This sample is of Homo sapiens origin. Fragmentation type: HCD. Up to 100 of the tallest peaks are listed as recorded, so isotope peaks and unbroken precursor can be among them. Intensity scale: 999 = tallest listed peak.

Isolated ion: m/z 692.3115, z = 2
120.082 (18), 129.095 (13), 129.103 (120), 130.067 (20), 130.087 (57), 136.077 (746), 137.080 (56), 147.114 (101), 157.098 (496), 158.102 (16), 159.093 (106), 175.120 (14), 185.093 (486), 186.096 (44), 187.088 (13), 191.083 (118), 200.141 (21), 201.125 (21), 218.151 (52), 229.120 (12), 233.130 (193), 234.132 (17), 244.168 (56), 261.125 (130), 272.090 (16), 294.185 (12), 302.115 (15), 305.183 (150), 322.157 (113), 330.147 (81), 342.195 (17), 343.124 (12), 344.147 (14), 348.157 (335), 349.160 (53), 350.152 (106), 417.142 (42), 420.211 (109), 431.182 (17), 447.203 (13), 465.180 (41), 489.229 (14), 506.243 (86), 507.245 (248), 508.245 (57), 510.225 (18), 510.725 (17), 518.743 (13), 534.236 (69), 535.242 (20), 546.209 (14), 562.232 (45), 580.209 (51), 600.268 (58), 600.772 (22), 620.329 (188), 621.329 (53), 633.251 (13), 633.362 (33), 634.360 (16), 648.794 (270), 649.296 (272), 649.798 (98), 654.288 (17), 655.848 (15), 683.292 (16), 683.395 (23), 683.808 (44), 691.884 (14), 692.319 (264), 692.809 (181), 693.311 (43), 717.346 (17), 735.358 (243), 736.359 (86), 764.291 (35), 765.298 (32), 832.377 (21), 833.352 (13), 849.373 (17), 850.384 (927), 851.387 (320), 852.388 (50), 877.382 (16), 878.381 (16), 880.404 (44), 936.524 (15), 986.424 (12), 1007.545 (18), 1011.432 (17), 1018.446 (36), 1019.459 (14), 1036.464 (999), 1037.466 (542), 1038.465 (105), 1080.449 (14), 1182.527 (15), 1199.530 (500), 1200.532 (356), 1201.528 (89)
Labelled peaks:
147.114 y1 +K
218.151 y2 +A
305.183 y3 +S
420.211 y4 +D
507.245 y5 +S
620.329 y6 +I
735.358 y7 +D
850.384 y8 +D
1036.464 y9 +W
1199.530 y10 +Y
600.268 y10++
648.794 y11++ +P
185.093 b2 +SP
348.157 b3 +Y
534.236 b4 +W
764.291 b6 +DD
877.382 b7 +I
129.103 y1-H2O
130.087 y1-NH3
200.141 y2-H2O
201.125 y2-NH3
489.229 y5-H2O
717.346 y7-H2O
832.377 y8-H2O
833.352 y8-NH3
1018.446 y9-H2O
510.225 y9-NH3++
330.147 b3-H2O
157.098 a2
506.243 a4
229.120 int. DI
233.130 int. PY-CO
261.125 int. PY
302.115 int. WD
322.157 int. YW-CO
344.147 int. DDI
350.152 int. YW
417.142 int. WDD
431.182 int. DDIS
447.203 int. PYW
465.180 int. YWD
562.232 int. PYWD
580.209 int. YWDD
136.077 imm Y
159.093 imm W
137.080 imm Y isotope
158.102 a2 isotope
186.096 b2 isotope
234.132 int. PY-CO isotope
349.160 b3 isotope
508.245 y5 isotope
510.725 y9-NH3++ isotope
535.242 b4 isotope
600.772 y10++ isotope
621.329 y6 isotope
649.296 y11++ isotope
649.798 y11++ 2nd isotope
736.359 y7 isotope
765.298 b6 isotope
851.387 y8 isotope
852.388 y8 2nd isotope
878.381 b7 isotope
1037.466 y9 isotope
1038.465 y9 2nd isotope
1200.532 y10 isotope
1201.528 y10 2nd isotope
Potential peptides:
* SPYWDDISDSAK (99%)
Monoisotopic mass: 1382.5990 Da
Precursor error: +6.8 ppm
Matched intensity: 89%
Bond coverage: 11 of 11
Precursor neutral mass: 1382.608 Da
Order taken from the database: none